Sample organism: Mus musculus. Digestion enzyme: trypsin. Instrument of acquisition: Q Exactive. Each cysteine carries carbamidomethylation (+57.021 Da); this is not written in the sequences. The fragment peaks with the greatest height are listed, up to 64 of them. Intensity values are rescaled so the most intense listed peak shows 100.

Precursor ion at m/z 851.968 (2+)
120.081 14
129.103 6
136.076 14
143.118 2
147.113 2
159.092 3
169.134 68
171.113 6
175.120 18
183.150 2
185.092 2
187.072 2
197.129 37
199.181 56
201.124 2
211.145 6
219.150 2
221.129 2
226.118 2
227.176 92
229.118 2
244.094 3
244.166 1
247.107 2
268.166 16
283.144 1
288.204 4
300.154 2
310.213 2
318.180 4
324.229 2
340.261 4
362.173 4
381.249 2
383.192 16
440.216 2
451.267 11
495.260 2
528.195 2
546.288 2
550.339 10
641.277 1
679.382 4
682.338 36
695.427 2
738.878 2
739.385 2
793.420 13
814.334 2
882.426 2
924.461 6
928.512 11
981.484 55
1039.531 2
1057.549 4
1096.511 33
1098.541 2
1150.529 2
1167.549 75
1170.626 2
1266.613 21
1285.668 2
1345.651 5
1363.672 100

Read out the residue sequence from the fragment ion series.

Charge 2+ and m/z 851.968 put the neutral mass of the precursor at 1701.921 Da.

From the C-terminus, the y series, with water plus one proton (19.018) as its origin:
y1 175.120: +156.102 = R
y2 288.204: +113.084 = L/I
y3 451.267: +163.063 = Y
y4 550.339: +99.072 = V
y5 679.382: +129.043 = E
y6 793.420: +114.038 = N
y7 924.461: +131.041 = M
y8 981.484: +57.023 = G
y9 1096.511: +115.027 = D
y10 1167.549: +71.038 = A
y11 1266.613: +99.064 = V
y12 1363.672: +97.059 = P
Interval from the last y ion to the full peptide (MH+): 339.26 = residues not identified by this step

From a start of one proton (1.007), the b ions read from the N-terminal end:
b2 227.176: +226.169 = possibly L/I + L/I
b3 340.261: +113.085 = L/I

Result: <gap 226.169>LPVADGMNEVYLR, incomplete where a mass is shown. L is written for L/I.

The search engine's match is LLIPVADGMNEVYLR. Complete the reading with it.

The gap of 226.169 is LL, calculated 226.168.
Its calculated mass is 1701.912 Da, and the precursor gives 1701.921.

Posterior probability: 0.99
Fragment annotation:
136.076 → imm. Y
143.118 → internal VA-CO
169.134 → internal PV-CO
171.113 → internal VA
175.120 → y1
183.150 → internal IP-CO
187.072 → internal AD
197.129 → internal PV
199.181 → a2
201.124 → internal EV-CO
211.145 → internal IP
227.176 → b2
229.118 → internal EV
244.094 → internal NE
268.166 → internal PVA
288.204 → y2
310.213 → internal IPV
324.229 → internal LIP
340.261 → b3
381.249 → internal IPVA
383.192 → internal PVAD
440.216 → internal PVADG
451.267 → y3
550.339 → y4
679.382 → y5
682.338 → y12²⁺
738.878 → y13²⁺
739.385 → y13²⁺ iso1
793.420 → y6
924.461 → y7
981.484 → y8
1096.511 → y9
1150.529 → y10-NH3
1167.549 → y10
1266.613 → y11
1345.651 → y12-H2O
1363.672 → y12